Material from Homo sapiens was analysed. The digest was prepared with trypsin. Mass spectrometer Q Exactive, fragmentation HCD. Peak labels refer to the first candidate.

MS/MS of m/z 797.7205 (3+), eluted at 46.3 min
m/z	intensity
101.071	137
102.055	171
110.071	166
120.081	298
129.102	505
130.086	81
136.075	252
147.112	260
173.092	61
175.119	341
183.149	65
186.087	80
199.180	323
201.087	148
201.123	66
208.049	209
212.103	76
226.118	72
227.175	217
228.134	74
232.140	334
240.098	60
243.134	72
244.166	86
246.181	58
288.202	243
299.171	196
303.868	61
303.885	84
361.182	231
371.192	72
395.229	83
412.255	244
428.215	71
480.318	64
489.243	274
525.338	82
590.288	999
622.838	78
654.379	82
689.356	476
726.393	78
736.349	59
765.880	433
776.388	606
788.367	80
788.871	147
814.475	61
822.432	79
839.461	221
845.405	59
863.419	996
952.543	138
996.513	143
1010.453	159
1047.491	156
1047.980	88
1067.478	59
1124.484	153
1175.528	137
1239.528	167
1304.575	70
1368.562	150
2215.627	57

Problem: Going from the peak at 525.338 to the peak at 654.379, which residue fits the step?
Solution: A residue mass of 129.043, that of glutamate (E), matches the observed gap of 129.041.

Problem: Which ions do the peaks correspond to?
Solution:
m/z 175.119: y(1) +R
m/z 232.140: y(2) +G
m/z 361.182: y(3) +E
m/z 489.243: y(4) +Q
m/z 590.288: y(5) +T
m/z 689.356: y(6) +V
m/z 776.388: y(7) +S
m/z 863.419: y(8) +S
m/z 1010.453: y(9) +M[Oxidation]
m/z 1067.478: y(10) +G
m/z 1239.528: y(12) +DG
m/z 1368.562: y(13) +E
m/z 227.175: b(2) +IL
m/z 412.255: b(4) +AN
m/z 525.338: b(5) +L
m/z 654.379: b(6) +E
m/z 839.461: b(8) +QG
m/z 952.543: b(9) +L
m/z 845.405: y(8)-H2O
m/z 1175.528: y(12)-CH4SO
m/z 1304.575: y(13)-CH4SO
m/z 395.229: b(4)-NH3
m/z 822.432: b(8)-NH3
m/z 199.180: a(2)
m/z 173.092: int. AE-CO
m/z 186.087: int. AN
m/z 201.087: int. AE
m/z 201.123: int. VT
m/z 228.134: int. NL
m/z 243.134: int. LE
m/z 299.171: int. LAN
m/z 371.192: int. LEQ
m/z 428.215: int. ANLE
m/z 101.071: immonium Q
m/z 102.055: immonium E

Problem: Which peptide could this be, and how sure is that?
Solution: ILANLEQGLAEDGGM[Oxidation]SSVTQEGR
P(correct): 99%
Alternatives: -

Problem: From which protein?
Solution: Trafficking protein particle complex subunit 12 (TRAPPC12, Q8WVT3), residues 511 to 533.

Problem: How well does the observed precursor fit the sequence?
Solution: The theoretical m/z is 797.7201, which gives an error of +0.5 ppm.

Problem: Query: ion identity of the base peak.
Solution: m/z 590.288 is identified as y(5), representing the last 5 residues (TQEGR), charge 1+.

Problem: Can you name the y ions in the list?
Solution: y1, y2, y3, y4, y5, y6, y7, y8, y9, y10, y12 and y13.